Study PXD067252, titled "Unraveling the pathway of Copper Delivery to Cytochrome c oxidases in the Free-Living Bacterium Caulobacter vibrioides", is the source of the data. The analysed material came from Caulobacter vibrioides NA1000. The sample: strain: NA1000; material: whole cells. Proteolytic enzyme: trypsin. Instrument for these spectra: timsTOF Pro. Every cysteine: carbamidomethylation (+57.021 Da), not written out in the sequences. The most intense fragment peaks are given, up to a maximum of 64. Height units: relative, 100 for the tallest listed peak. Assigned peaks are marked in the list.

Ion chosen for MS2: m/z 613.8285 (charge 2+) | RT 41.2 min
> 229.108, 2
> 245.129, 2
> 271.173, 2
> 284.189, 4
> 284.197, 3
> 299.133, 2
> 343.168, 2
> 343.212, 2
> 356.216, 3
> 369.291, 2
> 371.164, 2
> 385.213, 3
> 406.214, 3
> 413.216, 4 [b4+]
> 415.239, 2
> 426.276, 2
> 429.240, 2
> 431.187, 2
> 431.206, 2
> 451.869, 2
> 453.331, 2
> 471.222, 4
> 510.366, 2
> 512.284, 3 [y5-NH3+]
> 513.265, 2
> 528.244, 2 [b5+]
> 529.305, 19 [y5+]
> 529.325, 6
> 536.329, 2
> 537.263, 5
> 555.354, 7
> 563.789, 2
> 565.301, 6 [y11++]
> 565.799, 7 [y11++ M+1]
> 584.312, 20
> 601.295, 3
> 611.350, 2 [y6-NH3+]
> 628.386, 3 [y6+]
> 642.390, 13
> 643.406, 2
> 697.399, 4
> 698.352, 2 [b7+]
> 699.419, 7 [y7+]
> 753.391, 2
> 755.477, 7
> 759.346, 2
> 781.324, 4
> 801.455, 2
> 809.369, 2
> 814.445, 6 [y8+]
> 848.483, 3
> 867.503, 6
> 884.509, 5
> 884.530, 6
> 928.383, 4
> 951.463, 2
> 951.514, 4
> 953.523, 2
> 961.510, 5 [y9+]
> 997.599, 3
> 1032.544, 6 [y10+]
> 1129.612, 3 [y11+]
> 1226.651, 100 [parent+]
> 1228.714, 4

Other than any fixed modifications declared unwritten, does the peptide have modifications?
No.

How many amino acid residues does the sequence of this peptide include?
It contains 12 residues.

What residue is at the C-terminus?
That is arginine (R).

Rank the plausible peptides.
1. PPAFDAVPTGVR - very high

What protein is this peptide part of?
Aminoacyl peptidase (CCNA_02753, A0A0H3C9W9), residues 319 to 330.

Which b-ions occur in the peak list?
b4, b5 and b7.

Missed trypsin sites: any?
No site was missed.

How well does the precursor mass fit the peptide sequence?
The calculated m/z equals 613.8300; accordingly, the error equals -2.5 ppm.